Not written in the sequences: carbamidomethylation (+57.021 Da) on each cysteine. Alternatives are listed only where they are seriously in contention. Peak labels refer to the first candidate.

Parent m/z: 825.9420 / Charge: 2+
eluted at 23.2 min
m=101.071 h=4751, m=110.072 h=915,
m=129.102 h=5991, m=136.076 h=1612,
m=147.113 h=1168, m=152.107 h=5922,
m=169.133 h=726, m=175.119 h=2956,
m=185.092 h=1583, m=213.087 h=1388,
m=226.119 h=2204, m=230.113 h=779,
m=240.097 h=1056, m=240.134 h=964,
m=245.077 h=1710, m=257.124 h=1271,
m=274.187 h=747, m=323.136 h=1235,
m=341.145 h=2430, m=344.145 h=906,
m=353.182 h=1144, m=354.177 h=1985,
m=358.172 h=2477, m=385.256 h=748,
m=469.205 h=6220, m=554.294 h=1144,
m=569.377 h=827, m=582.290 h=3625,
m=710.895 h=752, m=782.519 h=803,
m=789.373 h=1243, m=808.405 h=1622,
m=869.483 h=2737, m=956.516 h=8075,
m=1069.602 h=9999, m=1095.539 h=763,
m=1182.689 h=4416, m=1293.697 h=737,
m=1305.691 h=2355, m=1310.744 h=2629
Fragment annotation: y1 175.119, y2 274.187, y4 569.377, y7 869.483, y8 956.516, y9 1069.602, y10 1182.689, y11 1310.744, b2 213.087, b3 341.145, b4 469.205, b5 582.290, y12-H2O++ 710.895, b3-H2O 323.136, a2 185.092, a5 554.294, internal-PQ 226.119, internal-QQ 257.124, internal-PQQ 354.177, Q immonium 101.071
Peptide: DPQQIISGNEK[Crotonyl]VVR (0.90)
Modified residues: crotonylation on K11 | Monoisotopic mass: 1649.8737 Da | Precursor error: -2.6 ppm | Explained intensity: 64% | Bonds covered: 9 of 13 | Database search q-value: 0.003 | Protein match: Glycine--tRNA ligase beta subunit (glyS, P67031) | Protein positions: 311-324 | Neutral mass: 1649.869 Da | Order not fixed by the main ion series: D1-P2, G8-E10, K11-V12

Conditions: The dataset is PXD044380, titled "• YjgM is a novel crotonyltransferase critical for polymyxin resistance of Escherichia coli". Sample from Escherichia coli. Conditions of this sample: material: whole-cell protein; genotype: wild type; extract: crotonyl-lysine peptide enrichment. Proteolysis: trypsin. Instrument used: Q Exactive. Fragmentation used: HCD.